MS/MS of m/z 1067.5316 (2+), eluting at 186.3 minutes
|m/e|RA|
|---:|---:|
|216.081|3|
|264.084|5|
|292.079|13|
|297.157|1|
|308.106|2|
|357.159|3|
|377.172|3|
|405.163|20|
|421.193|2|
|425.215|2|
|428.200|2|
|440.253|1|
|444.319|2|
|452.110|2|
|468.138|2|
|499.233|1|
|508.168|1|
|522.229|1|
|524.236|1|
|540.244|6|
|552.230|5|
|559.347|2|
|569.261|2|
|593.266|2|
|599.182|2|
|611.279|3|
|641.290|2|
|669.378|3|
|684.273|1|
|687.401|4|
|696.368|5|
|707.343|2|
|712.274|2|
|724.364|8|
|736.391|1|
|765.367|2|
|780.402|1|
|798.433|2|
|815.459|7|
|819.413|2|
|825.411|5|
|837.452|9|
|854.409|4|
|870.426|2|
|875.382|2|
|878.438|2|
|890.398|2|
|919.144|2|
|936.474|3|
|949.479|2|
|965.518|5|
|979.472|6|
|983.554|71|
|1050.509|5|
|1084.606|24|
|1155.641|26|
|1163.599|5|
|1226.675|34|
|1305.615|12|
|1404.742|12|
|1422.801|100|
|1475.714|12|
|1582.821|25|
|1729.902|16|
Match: C(+57.02)MIFC(+57.02)PVAATPAQQDALLK
Posterior probability: 99%
Calculated monoisotopic mass: 2133.0421 Da; Error: +3.1 ppm; Source protein: L-dopachrome isomerase (BN1205_083780, A0A0F7V470); Residues: 4-22; Order not fixed by the main ion series: C1-M2, P6-V7, P11-A12, A16-K19
Ions assigned: 264.084: a2+; 292.079: b2+; 297.157: int(PAQ); 308.106: int(FC(+57.02)); 357.159: int(C(+57.02)PV); 377.172: a3+; 405.163: b3+; 421.193: int(IFC(+57.02)); 425.215: int(PAQQ); 428.200: int(C(+57.02)PVA); 440.253: int(PVAAT); 444.319: y4+; 524.236: a4+; 540.244: int(PAQQD); 552.230: b4+; 559.347: y5+; 611.279: int(PAQQDA); 687.401: y6+; 798.433: y7-NH3+; 815.459: y7+; 983.554: y9+; 1084.606: y10+; 1155.641: y11+; 1226.675: y12+; 1422.801: y14+; 1582.821: y15+; 1729.902: y16+

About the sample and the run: Organisms in this study: Homo sapiens and Toxoplasma gondii RH. Sample details: strain: RH AP2XII-1 mAID / AP2XI-2 mAID; material: infected human foreskin fibroblast cells; genotype: AP2XII-1 and AP2XI-2 conditional double knockdown (auxin-inducible degron); treatment: indole-3-acetic acid (AP2 depletion); time: 48 h; medium: DMEM with 10% fetal bovine serum. Protein digestion was performed with trypsin. The instrument in this experiment was Q Exactive HF.